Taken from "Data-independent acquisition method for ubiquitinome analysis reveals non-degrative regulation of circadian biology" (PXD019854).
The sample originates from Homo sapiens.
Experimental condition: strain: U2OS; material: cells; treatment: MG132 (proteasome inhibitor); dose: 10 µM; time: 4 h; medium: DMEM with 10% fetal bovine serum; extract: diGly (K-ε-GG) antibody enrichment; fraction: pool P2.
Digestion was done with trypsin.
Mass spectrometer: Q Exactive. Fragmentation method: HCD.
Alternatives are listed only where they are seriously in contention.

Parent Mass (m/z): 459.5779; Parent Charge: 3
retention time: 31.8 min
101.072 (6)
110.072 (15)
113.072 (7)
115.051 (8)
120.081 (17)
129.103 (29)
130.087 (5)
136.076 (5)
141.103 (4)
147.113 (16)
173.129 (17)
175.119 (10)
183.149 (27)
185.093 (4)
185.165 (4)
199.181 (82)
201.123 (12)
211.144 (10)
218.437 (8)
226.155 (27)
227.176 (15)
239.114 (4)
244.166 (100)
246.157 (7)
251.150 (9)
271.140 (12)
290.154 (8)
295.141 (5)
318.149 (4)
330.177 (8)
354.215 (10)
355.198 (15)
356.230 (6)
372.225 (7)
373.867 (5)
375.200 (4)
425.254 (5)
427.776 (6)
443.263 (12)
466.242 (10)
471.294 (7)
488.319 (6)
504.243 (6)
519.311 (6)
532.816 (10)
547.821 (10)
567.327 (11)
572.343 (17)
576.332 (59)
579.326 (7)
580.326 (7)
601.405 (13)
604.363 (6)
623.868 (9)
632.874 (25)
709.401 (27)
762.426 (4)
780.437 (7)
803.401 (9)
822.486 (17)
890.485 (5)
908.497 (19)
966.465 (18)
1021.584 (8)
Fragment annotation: {"Y immonium": 136.076, "a2": 173.129, "y1": 175.119, "b2": 201.123, "y2": 246.157, "y3": 375.200, "y4": 504.243, "y6": 803.401, "y7": 966.465}
Peptide call: ISPIYGK(gg)EEAR - fairly confident
PTMs: a diglycine remnant of ubiquitin on K7
Molecular formula: C60H97N17O20
Calculated mass: 1375.7096 Da
Explained intensity: 10%
Cleavages seen: 7 of 10
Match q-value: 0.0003
Protein: Fanconi anemia group J protein (BRIP1, Q9BX63)
Location: 504-514
Measured neutral mass: 1375.712 Da
Residues whose order the peaks leave open: I1-S2, P3-I4, G6-K7